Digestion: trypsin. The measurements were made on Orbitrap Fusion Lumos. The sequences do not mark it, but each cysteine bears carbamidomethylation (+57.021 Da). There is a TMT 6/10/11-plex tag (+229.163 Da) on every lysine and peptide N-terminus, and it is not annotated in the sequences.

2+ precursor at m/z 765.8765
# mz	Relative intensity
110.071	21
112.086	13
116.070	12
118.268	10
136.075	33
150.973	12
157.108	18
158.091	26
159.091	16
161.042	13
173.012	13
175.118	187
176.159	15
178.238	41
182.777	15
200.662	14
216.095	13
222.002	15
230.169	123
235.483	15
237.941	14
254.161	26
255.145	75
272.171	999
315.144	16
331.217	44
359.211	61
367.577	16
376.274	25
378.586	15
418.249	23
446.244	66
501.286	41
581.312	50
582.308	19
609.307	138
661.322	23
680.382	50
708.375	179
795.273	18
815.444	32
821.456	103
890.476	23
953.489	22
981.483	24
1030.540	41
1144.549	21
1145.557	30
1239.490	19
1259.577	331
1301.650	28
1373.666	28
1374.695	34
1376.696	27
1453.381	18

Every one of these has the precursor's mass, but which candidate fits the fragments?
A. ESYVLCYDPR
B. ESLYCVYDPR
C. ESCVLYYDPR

It is A, ESYVLCYDPR. A count of matched b and y ions gives 10 for A, 7 for B and 7 for C.

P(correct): 99%
Marked peaks:
112.086	imm R-NH3
136.075	imm Y
157.108	y1-H2O
158.091	y1-NH3
175.118	y1
230.169	cleaved tag
254.161	y2-H2O
255.145	y2-NH3
272.171	y2
331.217	a1
359.211	b1
418.249	a2
446.244	b2
581.312	a3
609.307	b3
680.382	a4
708.375	b4
821.456	b5
953.489	a6
981.483	b6
1144.549	b7
1145.557	b7 isotope
1259.577	b8